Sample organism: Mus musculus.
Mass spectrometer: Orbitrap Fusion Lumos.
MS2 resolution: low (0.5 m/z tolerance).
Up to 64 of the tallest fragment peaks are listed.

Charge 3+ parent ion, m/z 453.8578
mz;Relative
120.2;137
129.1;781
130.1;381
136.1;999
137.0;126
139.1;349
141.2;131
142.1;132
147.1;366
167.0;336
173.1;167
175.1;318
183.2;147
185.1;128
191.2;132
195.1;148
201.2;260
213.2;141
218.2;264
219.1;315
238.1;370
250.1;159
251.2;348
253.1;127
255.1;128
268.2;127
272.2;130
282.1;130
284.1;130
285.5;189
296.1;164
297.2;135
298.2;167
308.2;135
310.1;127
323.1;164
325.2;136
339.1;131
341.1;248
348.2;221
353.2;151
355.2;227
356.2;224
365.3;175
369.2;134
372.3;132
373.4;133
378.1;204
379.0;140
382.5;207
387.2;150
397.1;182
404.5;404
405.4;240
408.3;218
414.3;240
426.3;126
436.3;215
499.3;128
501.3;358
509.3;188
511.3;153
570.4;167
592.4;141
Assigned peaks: 147.1 is y1 | 218.2 is y2 | 404.5 is y4 | 501.3 is y5 | 251.2 is y5(2+) | 129.1 is y1-18 | 167.0 is b2-98 | 238.1 is b3-98 | 308.2 is a3
Best match: S[Phospho]PAEVKS[Phospho]PGEAK [very high]
Modified residues: phosphorylation on S1 and phosphorylation on S7
Formula: C51H88N14O25P2
Calculated monoisotopic mass: 1358.5520 Da
Error: -0.3 ppm
Explained intensity: 24%
Protein match: Neurofilament heavy polypeptide (Nefh, P19246)
Taxon: Mus musculus
Observed mass: 1358.552 Da
Residues the ladder does not order: S1-S7, G9-E10